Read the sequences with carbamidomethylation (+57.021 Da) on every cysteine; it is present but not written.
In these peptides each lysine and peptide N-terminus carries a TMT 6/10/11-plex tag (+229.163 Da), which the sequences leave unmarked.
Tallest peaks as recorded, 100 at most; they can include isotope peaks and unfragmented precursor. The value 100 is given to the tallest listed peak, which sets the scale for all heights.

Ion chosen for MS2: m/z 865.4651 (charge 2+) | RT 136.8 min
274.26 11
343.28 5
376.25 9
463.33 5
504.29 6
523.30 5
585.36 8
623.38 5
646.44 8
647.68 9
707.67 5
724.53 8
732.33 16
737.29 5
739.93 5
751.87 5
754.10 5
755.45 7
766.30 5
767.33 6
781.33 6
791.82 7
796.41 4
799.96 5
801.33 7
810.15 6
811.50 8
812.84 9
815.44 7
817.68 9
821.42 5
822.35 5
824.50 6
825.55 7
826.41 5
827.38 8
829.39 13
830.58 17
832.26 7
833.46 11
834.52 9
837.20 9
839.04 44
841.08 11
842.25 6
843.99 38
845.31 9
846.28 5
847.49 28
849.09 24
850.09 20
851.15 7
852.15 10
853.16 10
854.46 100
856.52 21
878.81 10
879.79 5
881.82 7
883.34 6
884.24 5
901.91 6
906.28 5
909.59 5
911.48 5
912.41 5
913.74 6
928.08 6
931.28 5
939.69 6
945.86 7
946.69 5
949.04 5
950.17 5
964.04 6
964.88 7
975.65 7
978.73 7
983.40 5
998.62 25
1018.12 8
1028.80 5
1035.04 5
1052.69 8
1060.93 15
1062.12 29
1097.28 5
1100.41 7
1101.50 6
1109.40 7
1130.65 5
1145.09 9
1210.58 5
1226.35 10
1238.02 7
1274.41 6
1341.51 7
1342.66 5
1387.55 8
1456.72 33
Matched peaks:
274.26 y2
504.29 y4
732.33 y6
847.49 y7
1387.55 y12
343.28 b1
585.36 b3
755.45 b5
998.62 b7
1456.72 b11
829.39 y7-H2O
856.52 precursor-H2O²⁺
Interpretation: IIEGLQDLDDDVR, 99%
PTMs: only the fixed ones
Error: +3.4 ppm
Taxon: Homo sapiens
Neutral mass: 1728.916 Da
Order taken from the database: I2-E3, G4-L5, L8-D9, V12-R13

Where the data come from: Origin (species): Homo sapiens. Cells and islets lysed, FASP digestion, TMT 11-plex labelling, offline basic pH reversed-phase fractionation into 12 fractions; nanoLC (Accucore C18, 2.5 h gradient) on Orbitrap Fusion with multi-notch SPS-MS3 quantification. Sample conditions: run type: fraction series; material: hiPSC-derived pancreatic endocrine cells and adult pancreatic islets (mixed in TMT pool); extract: basic pH reversed-phase peptide fraction. The digest was prepared with trypsin. Tandem mass spectra were obtained on Orbitrap Fusion by means of CID fragmentation. Low-resolution MS/MS; allow 0.5 m/z on fragment masses.